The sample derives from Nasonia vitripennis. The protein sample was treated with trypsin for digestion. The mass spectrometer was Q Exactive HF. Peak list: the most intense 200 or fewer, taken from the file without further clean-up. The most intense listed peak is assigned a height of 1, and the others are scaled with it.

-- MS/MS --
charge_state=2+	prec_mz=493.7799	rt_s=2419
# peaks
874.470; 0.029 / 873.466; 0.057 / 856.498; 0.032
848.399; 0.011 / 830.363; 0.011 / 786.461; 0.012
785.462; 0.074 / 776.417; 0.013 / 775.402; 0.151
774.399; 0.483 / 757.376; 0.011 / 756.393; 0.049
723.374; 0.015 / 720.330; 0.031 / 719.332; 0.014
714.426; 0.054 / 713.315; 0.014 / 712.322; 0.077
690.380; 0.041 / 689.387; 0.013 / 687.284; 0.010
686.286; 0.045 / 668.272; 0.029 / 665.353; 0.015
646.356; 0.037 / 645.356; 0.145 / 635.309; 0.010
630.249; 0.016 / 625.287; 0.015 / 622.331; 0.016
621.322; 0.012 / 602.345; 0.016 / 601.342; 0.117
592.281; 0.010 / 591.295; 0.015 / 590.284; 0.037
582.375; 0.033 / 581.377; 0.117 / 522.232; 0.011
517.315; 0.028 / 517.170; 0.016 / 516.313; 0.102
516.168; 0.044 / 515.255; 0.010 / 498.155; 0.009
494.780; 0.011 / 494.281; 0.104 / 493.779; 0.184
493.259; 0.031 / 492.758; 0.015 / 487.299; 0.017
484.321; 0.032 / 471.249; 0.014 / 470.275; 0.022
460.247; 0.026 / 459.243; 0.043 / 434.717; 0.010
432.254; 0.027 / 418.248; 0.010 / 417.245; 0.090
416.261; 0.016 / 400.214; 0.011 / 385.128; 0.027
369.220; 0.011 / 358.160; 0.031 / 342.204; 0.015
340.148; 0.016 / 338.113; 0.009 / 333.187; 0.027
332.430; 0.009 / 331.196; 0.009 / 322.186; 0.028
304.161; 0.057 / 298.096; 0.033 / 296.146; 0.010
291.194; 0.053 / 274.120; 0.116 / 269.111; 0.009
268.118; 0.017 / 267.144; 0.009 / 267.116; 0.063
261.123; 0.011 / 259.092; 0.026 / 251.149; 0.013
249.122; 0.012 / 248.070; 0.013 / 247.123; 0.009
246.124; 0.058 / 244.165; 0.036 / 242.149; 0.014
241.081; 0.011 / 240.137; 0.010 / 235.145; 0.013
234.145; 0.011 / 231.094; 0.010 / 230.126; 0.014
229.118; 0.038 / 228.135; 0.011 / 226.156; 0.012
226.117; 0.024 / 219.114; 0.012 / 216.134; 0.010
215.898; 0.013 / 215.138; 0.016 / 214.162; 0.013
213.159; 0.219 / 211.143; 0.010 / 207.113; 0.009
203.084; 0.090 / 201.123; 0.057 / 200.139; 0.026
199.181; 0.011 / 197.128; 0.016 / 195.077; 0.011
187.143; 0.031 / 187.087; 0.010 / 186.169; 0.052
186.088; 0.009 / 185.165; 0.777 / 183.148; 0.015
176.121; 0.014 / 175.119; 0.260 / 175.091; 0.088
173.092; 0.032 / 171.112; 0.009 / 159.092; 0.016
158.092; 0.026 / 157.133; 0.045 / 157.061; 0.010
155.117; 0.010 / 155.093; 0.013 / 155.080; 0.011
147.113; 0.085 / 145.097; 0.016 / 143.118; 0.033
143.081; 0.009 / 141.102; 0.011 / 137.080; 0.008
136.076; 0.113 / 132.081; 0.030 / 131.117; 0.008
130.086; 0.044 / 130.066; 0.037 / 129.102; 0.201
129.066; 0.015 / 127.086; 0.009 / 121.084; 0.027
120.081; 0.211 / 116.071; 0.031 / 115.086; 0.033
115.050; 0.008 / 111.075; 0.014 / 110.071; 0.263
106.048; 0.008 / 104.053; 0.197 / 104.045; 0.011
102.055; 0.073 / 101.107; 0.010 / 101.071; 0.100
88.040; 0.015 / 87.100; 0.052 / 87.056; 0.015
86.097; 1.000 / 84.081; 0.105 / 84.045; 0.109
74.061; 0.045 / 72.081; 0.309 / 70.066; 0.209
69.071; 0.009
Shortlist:
- LVEEVIER (99%)
Elemental formula: C43H75N11O15; Calculated mass: 985.5444 Da; Explained intensity: 51%; Residues the ladder does not order: none
Assigned peaks: 86.097 = Imm-L/I | 185.165 = a2 | 774.399 = y6 | 72.081 = Imm-V | 175.119 = y1 | 213.159 = b2 | 493.779 = p++ | 775.402 = y6 iso1 | 645.356 = y5 | 84.045 = Imm-E-H2O | 494.281 = p++ iso1 | 516.313 = y4 | 417.245 = y3 | 102.055 = Imm-E | 873.466 = y7 | 201.123 = VE-CO internal | 304.161 = y2 | 186.169 = a2 iso1 | 87.100 = Imm-L/I iso1 | 756.393 = y6-H2O | 229.118 = VE internal | 646.356 = y5 iso1 | 358.160 = VEE internal | 874.470 = y7 iso1 | 517.315 = y4 iso1 | 158.092 = y1-NH3 | 259.092 = EE internal | 340.148 = VEE-H2O internal | 342.204 = b3 | 176.121 = y1 iso1 | 471.249 = b4 | 214.162 = b2 iso1 | 757.376 = y6-NH3 | 241.081 = EE-H2O internal | 494.780 = p++ iso2 | 400.214 = y3-NH3 | 418.248 = y3 iso1
Likely co-fragmented peptide: HC(+57.02)SMLQEMHFR [z=3] - 298.096 = b2 | 322.186 = y2 | 385.128 = b3 | 459.243 = y3 | 516.168 = b4 | 590.284 = y4 | 719.332 = y5